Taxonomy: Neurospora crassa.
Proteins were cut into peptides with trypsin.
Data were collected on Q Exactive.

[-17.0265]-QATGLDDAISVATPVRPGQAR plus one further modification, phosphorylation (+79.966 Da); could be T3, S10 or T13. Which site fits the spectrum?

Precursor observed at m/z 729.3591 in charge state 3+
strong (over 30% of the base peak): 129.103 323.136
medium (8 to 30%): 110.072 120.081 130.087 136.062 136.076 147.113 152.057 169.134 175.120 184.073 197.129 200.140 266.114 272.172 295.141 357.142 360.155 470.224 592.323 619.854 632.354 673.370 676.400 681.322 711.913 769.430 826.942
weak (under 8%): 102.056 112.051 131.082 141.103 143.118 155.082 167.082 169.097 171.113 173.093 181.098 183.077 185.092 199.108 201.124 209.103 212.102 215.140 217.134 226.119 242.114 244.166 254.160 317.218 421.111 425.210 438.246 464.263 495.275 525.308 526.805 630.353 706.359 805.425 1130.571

Site: T3. Peptide: [-17.0265]-QAT[+79.9663]GLDDAISVATPVRPGQAR. There is a fit between y12 2+ at 619.854, y14 2+ at 711.913 and y16 2+ at 826.942 and T3, and none between y12 2+ at 619.854, y14 2+ at 711.913 and y16 2+ at 826.942 and S10. There is a fit between y12 2+ at 619.854, y14 2+ at 711.913 and y16 2+ at 826.942 and T3, and none between y12 2+ at 619.854, y14 2+ at 711.913 and y16 2+ at 826.942 and T13.

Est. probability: 0.99
Ion assignments: 175.120 = y1 +R; 526.805 = y10 2+; 619.854 = y12 2+ +SV; 676.400 = y13 2+ +I; 711.913 = y14 2+ +A; 769.430 = y15 2+ +D; 826.942 = y16 2+ +D; 183.077 = b2 +[-17.0265]-QA; 421.111 = b4 +T[+79.9663]G; 266.114 = b3-H3PO4; 323.136 = b4-H3PO4; 155.082 = a2